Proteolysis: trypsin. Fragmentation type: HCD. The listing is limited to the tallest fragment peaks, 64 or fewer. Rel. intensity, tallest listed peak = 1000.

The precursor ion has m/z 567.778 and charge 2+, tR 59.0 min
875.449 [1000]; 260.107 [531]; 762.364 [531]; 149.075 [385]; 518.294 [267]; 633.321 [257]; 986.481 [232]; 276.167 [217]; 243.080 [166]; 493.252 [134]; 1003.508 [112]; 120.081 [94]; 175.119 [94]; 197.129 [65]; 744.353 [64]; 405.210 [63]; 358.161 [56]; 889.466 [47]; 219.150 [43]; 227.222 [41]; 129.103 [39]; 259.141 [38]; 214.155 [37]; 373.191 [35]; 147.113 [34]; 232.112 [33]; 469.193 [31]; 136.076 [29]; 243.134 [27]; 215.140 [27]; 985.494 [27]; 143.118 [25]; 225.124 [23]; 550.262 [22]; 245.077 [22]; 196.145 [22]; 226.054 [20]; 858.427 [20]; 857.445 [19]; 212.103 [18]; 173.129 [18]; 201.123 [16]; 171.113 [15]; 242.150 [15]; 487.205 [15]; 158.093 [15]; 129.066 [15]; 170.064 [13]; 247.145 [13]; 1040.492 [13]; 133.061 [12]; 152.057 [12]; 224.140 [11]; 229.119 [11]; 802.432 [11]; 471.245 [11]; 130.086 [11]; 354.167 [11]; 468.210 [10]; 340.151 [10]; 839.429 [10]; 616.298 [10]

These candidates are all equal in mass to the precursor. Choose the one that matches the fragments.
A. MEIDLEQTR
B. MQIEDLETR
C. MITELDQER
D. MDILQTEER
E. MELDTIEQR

B
Matched b and y ions stand at 3 for A, 10 for B, 2 for C, 2 for D and 2 for E.

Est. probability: 99%
Assignments:
mz,ion
175.119,y1
276.167,y2
405.210,y3
518.294,y4
633.321,y5
762.364,y6
875.449,y7
1003.508,y8
260.107,b2
373.191,b3
158.093,y1-NH3
259.141,y2-NH3
616.298,y5-NH3
744.353,y6-H2O
857.445,y7-H2O
858.427,y7-NH3
985.494,y8-H2O
986.481,y8-NH3
493.252,y8-H2O 2+
243.080,b2-NH3
232.112,a2
201.123,internal DL-CO
214.155,internal QI-CO
215.140,internal IE-CO
225.124,internal IE-H2O
229.119,internal DL
242.150,internal QI
243.134,internal IE
245.077,internal ED
340.151,internal IED-H2O
358.161,internal IED
471.245,internal IEDL
487.205,internal EDLE